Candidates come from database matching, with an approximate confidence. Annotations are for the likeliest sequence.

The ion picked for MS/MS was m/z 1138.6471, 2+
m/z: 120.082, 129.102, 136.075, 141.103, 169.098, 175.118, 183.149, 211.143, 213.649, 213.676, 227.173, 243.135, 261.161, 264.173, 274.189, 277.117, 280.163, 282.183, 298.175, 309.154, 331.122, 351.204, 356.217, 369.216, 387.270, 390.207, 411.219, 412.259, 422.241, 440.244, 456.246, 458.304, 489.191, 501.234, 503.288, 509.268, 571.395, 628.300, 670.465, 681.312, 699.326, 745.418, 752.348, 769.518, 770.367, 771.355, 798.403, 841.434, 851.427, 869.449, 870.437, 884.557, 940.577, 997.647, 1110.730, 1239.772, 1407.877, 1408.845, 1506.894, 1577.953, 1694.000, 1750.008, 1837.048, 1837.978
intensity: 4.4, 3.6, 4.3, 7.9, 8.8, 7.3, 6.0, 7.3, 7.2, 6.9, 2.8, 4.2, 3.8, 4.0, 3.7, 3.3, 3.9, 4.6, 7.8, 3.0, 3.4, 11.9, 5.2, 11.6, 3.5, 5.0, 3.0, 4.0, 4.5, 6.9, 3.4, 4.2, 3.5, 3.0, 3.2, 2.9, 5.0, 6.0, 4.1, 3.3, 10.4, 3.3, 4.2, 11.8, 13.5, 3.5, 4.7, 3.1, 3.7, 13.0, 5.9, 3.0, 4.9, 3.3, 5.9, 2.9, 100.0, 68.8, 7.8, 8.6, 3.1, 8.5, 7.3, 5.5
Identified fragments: 175.118 (y1 +R), 274.189 (y2 +V), 387.270 (y3 +I), 458.304 (y4 +A), 571.395 (y5 +L), 670.465 (y6 +V), 769.518 (y7 +V), 884.557 (y8 +D), 997.647 (y9 +L), 1110.730 (y10 +L), 1239.772 (y11 +E), 1407.877 (y13 +PA), 1577.953 (y15 +AV), 1750.008 (y17 +GD), 1837.048 (y18 +S), 169.098 (b2 +AP), 282.183 (b3 +L), 369.216 (b4 +S), 440.244 (b5 +A), 699.326 (b8 +SGD), 770.367 (b9 +A), 869.449 (b10 +V), 264.173 (b3-18), 351.204 (b4-18), 422.241 (b5-18), 509.268 (b6-18), 681.312 (b8-18), 752.348 (b9-18), 851.427 (b10-18), 141.103 (a2), 412.259 (a5), 183.149 (int(PL-28)), 211.143 (int(PL)), 243.135 (int(EL)), 298.175 (int(PLS)), 356.217 (int(ELL)), 456.246 (int(PLSAS))
First choice: APLSASGDAVPAELLDVVLAIVR [99%]
Theoretical neutral mass: 2275.2787 Da
Cleavages seen: 19 of 22
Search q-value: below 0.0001
From protein: Uncharacterized protein Rv2226 (Rv2226, P9WLH9)
Taxon: Mycobacterium tuberculosis
Observed mass: 2275.280 Da
Stretches of unproven order: A1-P2, G7-D8, P11-A12

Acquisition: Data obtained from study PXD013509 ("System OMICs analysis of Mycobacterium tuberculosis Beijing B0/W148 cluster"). The sample under study is from Mycobacterium tuberculosis. Sample details: material: cells; medium: Middlebrook 7H9 with OADC; extract: whole-cell lysate, in-gel trypsin digest. Digest: trypsin. Spectra were acquired on Q Exactive.